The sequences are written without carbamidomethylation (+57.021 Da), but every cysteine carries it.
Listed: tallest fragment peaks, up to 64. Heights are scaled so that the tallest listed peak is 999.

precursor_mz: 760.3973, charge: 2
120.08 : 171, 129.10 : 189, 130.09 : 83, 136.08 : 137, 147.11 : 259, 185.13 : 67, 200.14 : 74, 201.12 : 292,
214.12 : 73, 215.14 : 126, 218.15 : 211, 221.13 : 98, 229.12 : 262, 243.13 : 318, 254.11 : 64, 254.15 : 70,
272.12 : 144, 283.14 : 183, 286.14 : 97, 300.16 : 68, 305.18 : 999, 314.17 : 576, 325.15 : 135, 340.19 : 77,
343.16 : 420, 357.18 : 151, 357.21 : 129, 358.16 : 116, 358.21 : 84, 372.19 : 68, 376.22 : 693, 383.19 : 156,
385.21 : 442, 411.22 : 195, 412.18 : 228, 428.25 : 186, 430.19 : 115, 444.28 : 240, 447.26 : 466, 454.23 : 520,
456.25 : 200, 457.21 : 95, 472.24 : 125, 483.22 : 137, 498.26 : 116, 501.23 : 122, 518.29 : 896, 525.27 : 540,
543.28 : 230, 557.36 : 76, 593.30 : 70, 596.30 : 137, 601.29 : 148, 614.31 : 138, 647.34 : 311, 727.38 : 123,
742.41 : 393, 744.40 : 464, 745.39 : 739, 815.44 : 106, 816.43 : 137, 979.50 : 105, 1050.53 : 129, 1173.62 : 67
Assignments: 745.39 (y7) | 201.12 (a2) | 229.12 (b2) | 147.11 (y1) | 218.15 (y2) | 129.10 (y1-H2O) | 120.08 (F immonium) | 357.18 (b3) | 136.08 (Y immonium) | 816.43 (y8) | 1050.53 (y10) | 979.50 (y9) | 130.09 (y1-NH3) | 200.14 (y2-H2O)
Assignment: DLQLAYAPPFN(deam)AAK
Confidence: moderate

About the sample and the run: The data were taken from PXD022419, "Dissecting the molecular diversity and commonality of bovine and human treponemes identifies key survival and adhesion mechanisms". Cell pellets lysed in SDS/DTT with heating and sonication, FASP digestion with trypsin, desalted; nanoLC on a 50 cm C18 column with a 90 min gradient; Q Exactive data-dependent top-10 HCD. The sample: organism: Treponema phagedenis; material: cell pellet. The proteins underwent trypsin digestion. The mass spectrometer used for acquisition was Q Exactive.